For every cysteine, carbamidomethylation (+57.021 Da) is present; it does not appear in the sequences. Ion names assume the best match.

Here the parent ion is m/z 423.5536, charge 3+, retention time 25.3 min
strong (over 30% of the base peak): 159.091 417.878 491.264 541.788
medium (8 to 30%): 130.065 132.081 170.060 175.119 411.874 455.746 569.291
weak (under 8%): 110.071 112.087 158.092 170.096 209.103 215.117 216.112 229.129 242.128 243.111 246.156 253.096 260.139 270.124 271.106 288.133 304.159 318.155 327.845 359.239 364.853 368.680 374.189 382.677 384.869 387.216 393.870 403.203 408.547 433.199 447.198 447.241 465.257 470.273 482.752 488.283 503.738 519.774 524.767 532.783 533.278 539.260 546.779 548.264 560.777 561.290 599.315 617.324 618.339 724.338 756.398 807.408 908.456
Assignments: 175.119: y1 +R, 246.156: y2 +A, 359.239: y3 +I, 488.283: y4 +E, 617.324: y5 +E, 387.216: y6^2+ +R, 455.746: y7^2+ +H, 491.264: y8^2+ +A, 327.845: y8^3+, 541.788: y9^2+ +T, 288.133: b2 +WT, 158.092: y1-NH3, 229.129: y2-NH3, 470.273: y4-H2O, 599.315: y5-H2O, 756.398: y6-NH3, 482.752: y8-NH3^2+, 532.783: y9-H2O^2+, 533.278: y9-NH3^2+, 270.124: b2-H2O, 318.155: b5-NH3^2+, 382.677: b6-NH3^2+, 447.198: b7-NH3^2+, 503.738: b8-NH3^2+, 539.260: b9-NH3^2+, 260.139: a2, 417.878: prec-NH3^3+, 209.103: int AH, 110.071: imm(H), 112.087: imm(R-NH3), 159.091: imm(W)
Candidate: WTAHREEIAR (0.99)
Elemental formula: C55H85N19O16 | Calculated mass: 1267.6422 Da | Error: -2.5 ppm | Order not fixed by the main ion series: none

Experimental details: The origin of the sample is Homo sapiens. Peptide fragmentation: HCD.